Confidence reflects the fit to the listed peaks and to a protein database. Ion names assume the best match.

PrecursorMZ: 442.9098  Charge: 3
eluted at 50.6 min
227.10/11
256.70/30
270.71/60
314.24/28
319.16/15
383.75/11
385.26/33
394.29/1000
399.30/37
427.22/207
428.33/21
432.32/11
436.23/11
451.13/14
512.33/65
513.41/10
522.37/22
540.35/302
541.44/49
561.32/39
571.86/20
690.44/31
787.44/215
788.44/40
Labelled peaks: y4 at 432.32, y5 at 561.32, y6 at 690.44, y7 at 787.44, y7^2+ at 394.29, b3 at 314.24, b4 at 427.22, b5 at 540.35, b5^2+ at 270.71, y7-H2O^2+ at 385.26, b5-H2O at 522.37, a4 at 399.30, b4 M+1 at 428.33, y7 M+1 at 788.44
Candidate peptides: {"LAEIIPEEDAVK": "secure"}
Calculated monoisotopic mass: 1325.7078 Da; Share of listed intensity explained: 90%; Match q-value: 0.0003; Neutral mass: 1325.708 Da; Residues the ladder does not order: L1-E3, D9-K12

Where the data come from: This one is from Clostridioides difficile 630. The study establishes 15N metabolic labeling for relative protein quantification in Clostridioides difficile 630Δerm. Cytosolic proteomes of cells grown in complex medium (BHI) and two minimal media (CDMM, CDCM), harvested in late exponential and early stationary phase in biological triplicates, were spiked with a 15N-labelled heavy standard and compared with label-free quantification (NSAF, LFQ). The sample: strain: 630Δerm; material: cells; extract: cytosolic protein fraction; medium: brain heart infusion (BHI) complex medium; time: late exponential phase; internal standard: 15N-labelled cells grown on 15N-CDCM. The proteins underwent trypsin digestion. Instrument and fragmentation method: LTQ Orbitrap Velos, CID. Fragments were measured at unit resolution, so match them within 0.5 m/z.